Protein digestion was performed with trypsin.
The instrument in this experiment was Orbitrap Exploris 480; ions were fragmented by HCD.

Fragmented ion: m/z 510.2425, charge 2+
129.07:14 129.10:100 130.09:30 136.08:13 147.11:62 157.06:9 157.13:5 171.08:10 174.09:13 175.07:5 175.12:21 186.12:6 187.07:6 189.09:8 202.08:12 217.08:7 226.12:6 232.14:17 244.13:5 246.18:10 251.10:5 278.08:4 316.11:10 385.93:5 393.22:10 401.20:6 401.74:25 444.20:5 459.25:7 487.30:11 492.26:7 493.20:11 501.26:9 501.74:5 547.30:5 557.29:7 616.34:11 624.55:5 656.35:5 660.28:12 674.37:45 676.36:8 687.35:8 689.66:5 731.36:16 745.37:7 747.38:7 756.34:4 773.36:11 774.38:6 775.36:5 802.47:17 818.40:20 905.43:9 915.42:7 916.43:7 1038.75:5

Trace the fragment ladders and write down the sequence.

Precursor: m/z 510.2425; charge: 2+; neutral mass: 1018.470 Da.

y ladder, starting at 19.018 for water plus a proton, read from the C-terminus:
y1 175.12: +156.10 = R
y? 487.30: +312.18 = an open gap
y? 616.34: +129.04 = E
y? 731.36: +115.02 = D
y? 818.40: +87.04 = S
y? 905.43: +87.03 = S
The gap from the last y ion to the whole peptide (MH+) is 114.05, which corresponds to N

The steps fix NSSDE(312.18 Da)R, where a mass stands for residues that they leave open.

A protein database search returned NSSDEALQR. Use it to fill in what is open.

The gap of 312.18 is ALQ, calculated 312.180.
The peptide's calculated mass is 1018.468 Da.

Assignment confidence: almost certain, 99%
Annotation:
- 174.09: a2
- 175.12: y1
- 202.08: b2
- 487.30: y4
- 616.34: y5
- 731.36: y6
- 818.40: y7
- 905.43: y8